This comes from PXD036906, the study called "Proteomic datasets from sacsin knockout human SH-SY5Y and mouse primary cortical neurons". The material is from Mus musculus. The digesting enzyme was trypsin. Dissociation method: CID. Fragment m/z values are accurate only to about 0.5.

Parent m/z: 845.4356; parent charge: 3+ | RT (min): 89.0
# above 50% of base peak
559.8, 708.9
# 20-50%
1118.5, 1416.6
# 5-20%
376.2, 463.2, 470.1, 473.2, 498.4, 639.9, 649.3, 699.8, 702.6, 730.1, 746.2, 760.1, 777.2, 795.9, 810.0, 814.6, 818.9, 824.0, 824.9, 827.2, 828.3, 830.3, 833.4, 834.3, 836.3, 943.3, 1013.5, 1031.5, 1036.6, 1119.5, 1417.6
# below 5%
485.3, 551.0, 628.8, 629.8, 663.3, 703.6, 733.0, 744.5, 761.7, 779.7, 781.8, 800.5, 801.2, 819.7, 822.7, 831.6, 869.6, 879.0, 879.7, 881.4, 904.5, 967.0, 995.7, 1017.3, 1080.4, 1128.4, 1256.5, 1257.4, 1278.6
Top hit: (tmt)-LAASGPTWDQC(cam)PPFQWSK(tmt) [0.99]
Theoretical neutral mass: 2533.2830 Da
Matched intensity: 59%
Backbone bonds with an ion: 8 of 17
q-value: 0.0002
Measured neutral mass: 2533.285 Da
Peptide ends: one end was not made by the enzyme
Order not shown by the fragments: L1-A3, S4-W8, P12-Q15
Fragment ions: {"y1": 376.2, "y2": 463.2, "b3": 485.3, "y7^2": 559.8, "b10^2": 628.8, "y8^2": 639.9, "y3": 649.3, "b11-H2O^2": 699.8, "b11^2": 708.9, "b15^2": 943.3, "b8": 1013.5, "b16^2": 1036.6, "y7": 1118.5, "y7 isotope": 1119.5, "b9": 1128.4, "b10": 1256.5, "b10 isotope": 1257.4, "y8": 1278.6, "b11": 1416.6, "b11 isotope": 1417.6}